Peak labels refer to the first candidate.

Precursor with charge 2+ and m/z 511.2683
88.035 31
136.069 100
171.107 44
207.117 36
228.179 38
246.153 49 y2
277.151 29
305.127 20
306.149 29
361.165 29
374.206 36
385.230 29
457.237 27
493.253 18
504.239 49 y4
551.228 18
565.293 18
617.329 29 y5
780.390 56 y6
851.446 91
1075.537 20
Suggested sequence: VAAYLEEAR [0.99]
Modified residues: none; Formula: C45H72N12O15; Matched intensity: 23%; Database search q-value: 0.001; Stretches of unproven order: V1-A3, A8-R9

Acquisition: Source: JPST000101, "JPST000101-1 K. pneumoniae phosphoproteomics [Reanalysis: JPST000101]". This one is from Klebsiella pneumoniae. Bacterial proteins digested, phosphopeptides enriched, analysed by LC-MS/MS on a TripleTOF 5600. The proteins underwent trypsin digestion. Recorded on TripleTOF 5600.